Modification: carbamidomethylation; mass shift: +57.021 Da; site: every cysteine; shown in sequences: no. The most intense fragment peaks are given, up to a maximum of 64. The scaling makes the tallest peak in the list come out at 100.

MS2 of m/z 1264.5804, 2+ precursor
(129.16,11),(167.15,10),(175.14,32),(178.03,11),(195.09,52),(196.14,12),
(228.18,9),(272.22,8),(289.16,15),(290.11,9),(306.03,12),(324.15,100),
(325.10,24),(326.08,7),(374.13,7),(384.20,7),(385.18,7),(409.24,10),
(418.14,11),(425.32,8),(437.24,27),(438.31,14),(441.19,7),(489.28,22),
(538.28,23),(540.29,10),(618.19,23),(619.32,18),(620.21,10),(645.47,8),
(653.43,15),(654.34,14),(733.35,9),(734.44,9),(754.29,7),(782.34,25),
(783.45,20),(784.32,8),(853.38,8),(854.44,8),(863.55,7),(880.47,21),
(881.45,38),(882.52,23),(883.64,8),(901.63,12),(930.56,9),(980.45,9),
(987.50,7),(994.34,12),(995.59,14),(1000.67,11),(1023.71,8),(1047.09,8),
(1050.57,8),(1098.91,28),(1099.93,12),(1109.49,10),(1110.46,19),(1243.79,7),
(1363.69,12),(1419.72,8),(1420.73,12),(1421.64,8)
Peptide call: GHEITDEVIDGPQSAVFDEAENR
ID confidence: 0.99
Mods: none; Elemental formula: C106H162N30O42; Theoretical neutral mass: 2527.1463 Da; Explained intensity: 56%; Protein: Ornithine carbamoyltransferase (argF, A0QYS8); Location: 270-292; Protein's organism: Mycolicibacterium smegmatis
Fragment ions: 167.15 (a2) | 175.14 (y1) | 178.03 (b2-NH3) | 195.09 (b2) | 272.22 (y2-NH3) | 289.16 (y2) | 324.15 (b3) | 409.24 (a4) | 418.14 (y3) | 437.24 (b4) | 489.28 (y4) | 538.28 (b5) | 618.19 (y5) | 653.43 (b6) | 733.35 (y6) | 754.29 (a7) | 782.34 (b7) | 853.38 (a8) | 863.55 (b8-H2O) | 880.47 (y7) | 881.45 (b8) | 882.52 (b8+i) | 1050.57 (y9) | 1109.49 (b10) | 1363.69 (a13) | 1419.72 (y13)

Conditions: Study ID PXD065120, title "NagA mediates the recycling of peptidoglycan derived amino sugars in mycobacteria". The sample material stems from Mycolicibacterium smegmatis. Protease used: trypsin. Run on Orbitrap Fusion. Expect fragment mass errors of up to 0.5 m/z.